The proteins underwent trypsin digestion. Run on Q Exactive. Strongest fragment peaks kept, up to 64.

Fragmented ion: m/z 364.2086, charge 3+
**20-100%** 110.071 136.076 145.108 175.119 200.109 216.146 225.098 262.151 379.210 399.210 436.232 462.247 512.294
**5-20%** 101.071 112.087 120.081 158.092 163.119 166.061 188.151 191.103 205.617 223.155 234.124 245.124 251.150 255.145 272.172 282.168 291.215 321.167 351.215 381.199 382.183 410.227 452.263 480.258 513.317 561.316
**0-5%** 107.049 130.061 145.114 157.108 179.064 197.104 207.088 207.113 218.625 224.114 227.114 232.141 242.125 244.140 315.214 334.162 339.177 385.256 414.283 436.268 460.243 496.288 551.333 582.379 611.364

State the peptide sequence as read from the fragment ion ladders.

The 3+ precursor ion, m/z 364.2086, has neutral mass 1089.604 Da.

y series, read from the C-terminus, beginning at water plus a proton (19.018):
y1 175.119: +156.101 = R
y2 262.151: +87.032 = S
y3 399.210: +137.059 = H
y4 512.294: +113.084 = L/I
y5 611.364: +99.070 = V
Beyond the last y ion, up to the whole peptide (MH+): 479.25 = a gap, left open

In the b series, reading runs from the N-terminus and begins at a proton (1.007):
b1 216.146: +215.139 = A with the terminal +144.10
b2 379.210: +163.064 = Y
b3 480.258: +101.048 = T

The peptide assignment is (itraq4)-AYTVIHSR, for which the calculated mass is 1089.605 Da. The masses do not tell L from I, so that choice is not read from the ladders.

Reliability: 99%
Peak identities:
y1 +R: 175.12
y2 +S: 262.15
y3 +H: 399.21
y3++: 200.11
y4 +I: 512.29
y5 +V: 611.36
b1 +(itraq4)-A: 216.15
b2 +Y: 379.21
b3 +T: 480.26
y1-H2O: 157.11
y1-NH3: 158.09
y2-H2O: 244.14
y2-NH3: 245.12
y3-H2O: 381.20
y3-NH3: 382.18
y3-H2O++: 191.10
b3-H2O: 462.25
b4-H2O: 561.32
a1: 188.15
a2: 351.22
a3: 452.26
internal-HS-CO: 197.10
internal-HS-H2O: 207.09
internal-IH-CO: 223.16
internal-HS: 225.10
internal-IH: 251.15
imm(H): 110.07
imm(R-NH3): 112.09
imm(Y): 136.08
cleaved tag: 145.11